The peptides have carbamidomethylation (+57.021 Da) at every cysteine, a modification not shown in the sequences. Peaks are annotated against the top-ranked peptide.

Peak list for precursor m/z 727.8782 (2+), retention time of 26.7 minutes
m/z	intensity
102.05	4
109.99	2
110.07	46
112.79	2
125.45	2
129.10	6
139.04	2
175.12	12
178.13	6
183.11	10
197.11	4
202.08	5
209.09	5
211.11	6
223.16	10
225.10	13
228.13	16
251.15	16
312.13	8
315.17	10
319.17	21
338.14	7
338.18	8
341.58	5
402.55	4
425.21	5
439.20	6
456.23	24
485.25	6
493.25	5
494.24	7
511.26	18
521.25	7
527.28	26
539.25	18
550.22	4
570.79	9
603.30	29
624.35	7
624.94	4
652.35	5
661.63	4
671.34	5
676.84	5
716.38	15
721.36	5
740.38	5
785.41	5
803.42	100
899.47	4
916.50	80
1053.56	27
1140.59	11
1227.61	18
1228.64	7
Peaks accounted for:
* 803.42 = y7
* 916.50 = y8
* 110.07 = imm. H
* 603.30 = y5
* 1053.56 = y9
* 527.28 = y9(2+)
* 456.23 = y4
* 319.17 = y3
* 539.25 = b5
* 1227.61 = y11
* 511.26 = a5
* 228.13 = b2
* 251.15 = internal HL
* 716.38 = y6
* 225.10 = internal SH
* 175.12 = y1
* 1140.59 = y10
* 315.17 = b3
* 223.16 = internal HL-CO
* 570.79 = y10(2+)
* 338.18 = internal SHL
* 312.13 = internal SSH
* 521.25 = b5-H2O
* 624.35 = a6
* 485.25 = internal SLFH
* 439.20 = y4-NH3
* 211.11 = b2-NH3
* 785.41 = y7-H2O
* 425.21 = internal SSHL
* 671.34 = y12(2+)
* 721.36 = b7-H2O
* 652.35 = b6
* 202.08 = internal NS
* 899.47 = y8-NH3
Best match: LNSSHLSLFHGSR
Confidence: firm, 99%
Alternative assignments: -
Formula: C63H99N21O19
Calculated mass: 1453.7426 Da
Matched intensity: 86%
Bonds covered: 11 of 12
Precursor neutral mass: 1453.742 Da

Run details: Ions fragmented via HCD. The sample consists of synthetic peptides.